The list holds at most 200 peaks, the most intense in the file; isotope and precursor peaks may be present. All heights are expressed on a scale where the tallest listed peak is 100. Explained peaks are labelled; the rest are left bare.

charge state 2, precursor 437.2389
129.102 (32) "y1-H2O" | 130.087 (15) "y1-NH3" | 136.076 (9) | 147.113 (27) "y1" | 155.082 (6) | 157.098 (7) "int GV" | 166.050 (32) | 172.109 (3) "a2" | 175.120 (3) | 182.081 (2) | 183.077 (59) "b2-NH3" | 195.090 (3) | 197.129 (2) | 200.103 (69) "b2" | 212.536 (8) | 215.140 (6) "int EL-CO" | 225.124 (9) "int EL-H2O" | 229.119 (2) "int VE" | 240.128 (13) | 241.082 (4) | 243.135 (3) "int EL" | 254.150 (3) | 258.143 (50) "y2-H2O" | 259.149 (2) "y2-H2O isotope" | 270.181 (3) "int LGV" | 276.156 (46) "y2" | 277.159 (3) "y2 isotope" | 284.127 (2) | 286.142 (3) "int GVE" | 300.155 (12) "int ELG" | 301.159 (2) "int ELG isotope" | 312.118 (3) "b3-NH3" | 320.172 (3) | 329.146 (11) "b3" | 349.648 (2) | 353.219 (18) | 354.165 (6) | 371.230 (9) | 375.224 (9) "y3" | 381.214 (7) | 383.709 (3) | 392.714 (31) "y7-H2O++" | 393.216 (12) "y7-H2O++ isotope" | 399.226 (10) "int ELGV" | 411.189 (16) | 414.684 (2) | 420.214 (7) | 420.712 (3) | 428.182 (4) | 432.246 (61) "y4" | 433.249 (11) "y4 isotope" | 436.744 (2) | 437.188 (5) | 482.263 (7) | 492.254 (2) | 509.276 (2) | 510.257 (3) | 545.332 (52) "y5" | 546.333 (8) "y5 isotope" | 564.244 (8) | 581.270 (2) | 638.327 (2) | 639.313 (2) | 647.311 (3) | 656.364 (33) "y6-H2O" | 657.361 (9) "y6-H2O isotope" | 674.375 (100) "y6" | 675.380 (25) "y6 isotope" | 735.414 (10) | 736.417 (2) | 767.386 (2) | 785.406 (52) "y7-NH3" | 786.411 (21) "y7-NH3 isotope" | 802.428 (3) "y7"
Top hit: AQELGVEK, 99%
Modified residues: none; Molecular formula: C37H64N10O14; Backbone bonds with an ion: 7 of 7; From protein: D-3-phosphoglycerate dehydrogenase (serA-1, Q57BJ5); Location: 181-188; Protein's organism: Brucella abortus

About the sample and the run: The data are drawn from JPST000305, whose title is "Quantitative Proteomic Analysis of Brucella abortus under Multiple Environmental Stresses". Biological source: Brucella abortus. Digested with trypsin. Which instrument? Q Exactive.